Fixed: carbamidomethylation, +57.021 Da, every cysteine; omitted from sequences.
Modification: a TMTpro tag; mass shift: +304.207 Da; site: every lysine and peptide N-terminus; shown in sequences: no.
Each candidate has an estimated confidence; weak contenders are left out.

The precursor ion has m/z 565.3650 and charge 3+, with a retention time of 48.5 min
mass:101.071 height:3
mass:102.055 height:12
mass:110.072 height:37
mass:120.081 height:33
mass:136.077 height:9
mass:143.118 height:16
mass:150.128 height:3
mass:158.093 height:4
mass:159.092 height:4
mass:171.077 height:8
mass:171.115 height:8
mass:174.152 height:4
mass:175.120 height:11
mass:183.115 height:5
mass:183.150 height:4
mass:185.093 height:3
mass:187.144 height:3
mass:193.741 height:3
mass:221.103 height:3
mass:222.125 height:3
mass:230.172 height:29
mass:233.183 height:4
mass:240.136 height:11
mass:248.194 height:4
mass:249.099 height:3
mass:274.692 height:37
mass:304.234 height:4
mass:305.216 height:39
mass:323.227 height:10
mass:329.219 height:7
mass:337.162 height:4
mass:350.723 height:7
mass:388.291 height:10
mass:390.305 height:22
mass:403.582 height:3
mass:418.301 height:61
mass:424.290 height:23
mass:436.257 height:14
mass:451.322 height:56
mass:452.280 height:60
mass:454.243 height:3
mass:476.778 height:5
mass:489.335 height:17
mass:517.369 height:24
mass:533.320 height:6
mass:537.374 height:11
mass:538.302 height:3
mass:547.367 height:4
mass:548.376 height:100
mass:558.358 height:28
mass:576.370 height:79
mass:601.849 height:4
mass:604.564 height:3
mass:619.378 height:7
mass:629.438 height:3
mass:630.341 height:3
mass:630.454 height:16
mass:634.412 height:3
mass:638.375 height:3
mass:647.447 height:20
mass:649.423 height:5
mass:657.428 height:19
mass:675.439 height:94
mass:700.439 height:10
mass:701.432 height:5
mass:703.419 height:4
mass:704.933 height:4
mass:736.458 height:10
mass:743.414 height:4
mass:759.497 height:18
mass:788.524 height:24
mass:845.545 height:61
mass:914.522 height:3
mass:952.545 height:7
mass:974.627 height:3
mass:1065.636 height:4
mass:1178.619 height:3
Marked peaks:
y1	451.32
y2	548.38
y2(2+)	274.69
y3	649.42
y4	736.46
b1	418.30
b2	489.34
b3	576.37
b4	675.44
b5	788.52
b6	845.55
b3-18	558.36
b4-18	657.43
a1	390.31
a4	647.45
internal LG-28	143.12
internal LG	171.12
cleaved tag	305.22
Likeliest peptide: IASVLGISTPK, 99%
Molecular formula: C65[13C]14H138N14[15N]4O21
Calculated monoisotopic mass: 1693.0635 Da
Mass error: +5.7 ppm
Matched intensity: 58%
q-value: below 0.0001
Neutral mass: 1693.073 Da

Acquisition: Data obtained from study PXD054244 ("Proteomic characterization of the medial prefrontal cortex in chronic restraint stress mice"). The sample material stems from Mus musculus. Conditions of this sample: material: medial prefrontal cortex. Protein digestion was performed with trypsin. Data were collected on Orbitrap Fusion Lumos.